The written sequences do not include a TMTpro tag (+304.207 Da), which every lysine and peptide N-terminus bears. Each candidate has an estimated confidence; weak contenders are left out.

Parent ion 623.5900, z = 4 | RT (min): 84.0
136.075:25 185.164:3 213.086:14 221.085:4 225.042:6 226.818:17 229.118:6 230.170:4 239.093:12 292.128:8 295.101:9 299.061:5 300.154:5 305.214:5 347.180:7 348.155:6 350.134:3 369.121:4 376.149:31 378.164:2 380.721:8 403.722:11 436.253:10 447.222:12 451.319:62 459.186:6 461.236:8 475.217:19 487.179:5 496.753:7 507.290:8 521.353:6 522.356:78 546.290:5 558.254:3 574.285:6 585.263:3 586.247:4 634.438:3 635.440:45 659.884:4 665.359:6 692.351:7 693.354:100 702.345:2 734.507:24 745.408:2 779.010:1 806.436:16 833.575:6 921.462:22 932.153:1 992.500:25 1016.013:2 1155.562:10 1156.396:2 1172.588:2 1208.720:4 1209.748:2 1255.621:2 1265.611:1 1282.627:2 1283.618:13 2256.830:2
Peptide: MADAIDAYQPDYVVLAK, secure, 99%
Mass error: -0.7 ppm
Bonds covered: 13 of 16
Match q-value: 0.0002
Observed mass: 2490.331 Da
Ion assignments: 136.075 = imm Y | 213.086 = internal-PD | 229.118 = internal-ID | 292.128 = internal-YQ | 300.154 = internal-DAI | 305.214 = cleaved tag | 350.134 = internal-DAY | 376.149 = internal-PDY | 378.164 = internal-DYV | 436.253 = b1 | 451.319 = y1 | 475.217 = internal-PDYV | 507.290 = b2 | 522.356 = y2 | 574.285 = internal-PDYVV | 635.440 = y3 | 659.884 = y9-H2O^2+ | 665.359 = a4 | 693.354 = b4 | 734.507 = y4 | 806.436 = b5 | 833.575 = y5 | 921.462 = b6 | 992.500 = b7 | 1155.562 = b8 | 1208.720 = y8 | 1255.621 = a9 | 1265.611 = b9-H2O | 1283.618 = b9

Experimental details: Enzymatic digestion was performed using trypsin. The peptides were measured on Orbitrap Fusion Lumos.